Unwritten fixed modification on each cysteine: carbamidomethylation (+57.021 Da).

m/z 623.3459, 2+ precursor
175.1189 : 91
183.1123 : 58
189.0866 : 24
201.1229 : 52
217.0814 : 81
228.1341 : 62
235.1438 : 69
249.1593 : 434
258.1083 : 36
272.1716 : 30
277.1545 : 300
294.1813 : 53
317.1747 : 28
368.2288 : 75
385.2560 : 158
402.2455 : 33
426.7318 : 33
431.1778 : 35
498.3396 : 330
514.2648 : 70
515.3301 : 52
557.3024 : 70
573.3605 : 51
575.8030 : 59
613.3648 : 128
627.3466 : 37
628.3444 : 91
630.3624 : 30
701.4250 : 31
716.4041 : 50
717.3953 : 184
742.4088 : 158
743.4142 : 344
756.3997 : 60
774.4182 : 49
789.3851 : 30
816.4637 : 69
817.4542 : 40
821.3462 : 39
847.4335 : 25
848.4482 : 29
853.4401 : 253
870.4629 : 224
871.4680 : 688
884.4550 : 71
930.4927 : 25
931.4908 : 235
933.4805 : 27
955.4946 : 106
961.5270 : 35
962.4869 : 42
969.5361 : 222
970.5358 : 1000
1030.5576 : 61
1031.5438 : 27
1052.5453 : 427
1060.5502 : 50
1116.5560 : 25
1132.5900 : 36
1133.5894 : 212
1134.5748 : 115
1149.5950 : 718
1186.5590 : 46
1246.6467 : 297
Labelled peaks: {"y1": 175.12, "y3": 385.26, "y4": 498.34, "y5": 613.36, "y6": 742.41, "y7": 870.46, "y8": 969.54, "y9": 1132.59, "b2": 277.15, "y3-NH3": 368.23, "y7-NH3": 853.44, "y7-H2O++": 426.73, "a2": 249.16}
Putative peptide: IYVQEDLPIR (0.99)
Chemical formula: C57H92N14O17; Calculated mass: 1244.6765 Da; Share of listed intensity explained: 28%; Bond coverage: 8 of 9; Neutral mass: 1244.677 Da; Residues whose order the peaks leave open: P8-I9

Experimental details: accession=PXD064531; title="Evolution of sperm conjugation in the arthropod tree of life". The sample: organism: Cuerna striata; material: spermatostyles (pooled from several males); extract: SDS-PAGE gel slice, in-gel tryptic digest; fraction: gel slice 2. Digestion was done with trypsin. Mass spectrometer: Orbitrap Fusion Lumos.